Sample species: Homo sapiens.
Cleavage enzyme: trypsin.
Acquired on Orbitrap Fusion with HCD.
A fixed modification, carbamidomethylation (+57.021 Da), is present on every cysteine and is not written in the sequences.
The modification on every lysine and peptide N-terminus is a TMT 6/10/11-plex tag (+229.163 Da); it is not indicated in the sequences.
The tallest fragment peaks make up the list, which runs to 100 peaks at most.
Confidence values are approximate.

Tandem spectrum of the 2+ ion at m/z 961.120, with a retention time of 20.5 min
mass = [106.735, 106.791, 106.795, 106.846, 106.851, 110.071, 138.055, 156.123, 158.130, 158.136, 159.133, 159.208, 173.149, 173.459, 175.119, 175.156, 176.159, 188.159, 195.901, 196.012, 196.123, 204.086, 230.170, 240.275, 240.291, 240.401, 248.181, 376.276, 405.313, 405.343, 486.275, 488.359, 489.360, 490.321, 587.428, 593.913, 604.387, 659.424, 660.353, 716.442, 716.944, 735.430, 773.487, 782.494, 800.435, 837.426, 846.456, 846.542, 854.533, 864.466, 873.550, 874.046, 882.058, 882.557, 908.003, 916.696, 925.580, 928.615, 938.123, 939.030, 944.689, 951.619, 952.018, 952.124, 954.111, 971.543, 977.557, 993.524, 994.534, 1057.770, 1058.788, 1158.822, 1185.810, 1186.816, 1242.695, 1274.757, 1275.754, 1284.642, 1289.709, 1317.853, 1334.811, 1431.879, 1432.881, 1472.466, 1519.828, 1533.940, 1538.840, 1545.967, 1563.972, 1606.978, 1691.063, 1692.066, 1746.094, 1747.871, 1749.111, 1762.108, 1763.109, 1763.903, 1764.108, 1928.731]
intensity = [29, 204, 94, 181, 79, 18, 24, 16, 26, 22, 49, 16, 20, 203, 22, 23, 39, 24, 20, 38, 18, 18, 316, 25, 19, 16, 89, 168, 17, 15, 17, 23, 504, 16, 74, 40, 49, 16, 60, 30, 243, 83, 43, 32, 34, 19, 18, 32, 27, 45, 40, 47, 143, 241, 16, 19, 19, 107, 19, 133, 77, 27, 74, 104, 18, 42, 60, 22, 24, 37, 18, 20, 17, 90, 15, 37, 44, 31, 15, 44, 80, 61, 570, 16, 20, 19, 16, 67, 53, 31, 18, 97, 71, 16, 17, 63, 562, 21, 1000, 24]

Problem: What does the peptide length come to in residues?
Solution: 8 residues in total.

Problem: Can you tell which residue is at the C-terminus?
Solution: Lysine (K).

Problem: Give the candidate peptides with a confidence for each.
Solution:
1) KKLEMDLK (0.99)

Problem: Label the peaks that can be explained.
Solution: 376.276 = y1 | 489.360 = y2 | 604.387 = y3 | 735.430 = y4 | 864.466 = y5 | 977.557 = y6 | 1334.811 = y7 | 587.428 = b1 | 944.689 = b2 | 1057.770 = b3 | 1186.816 = b4 | 593.913 = b4(2+) | 1317.853 = b5 | 1432.881 = b6 | 716.944 = b6(2+) | 1545.967 = b7 | 773.487 = b7(2+) | 846.456 = y5-H2O | 916.696 = a2 | 1158.822 = a4 | 952.124 = parent-H2O(2+) | 230.170 = intact tag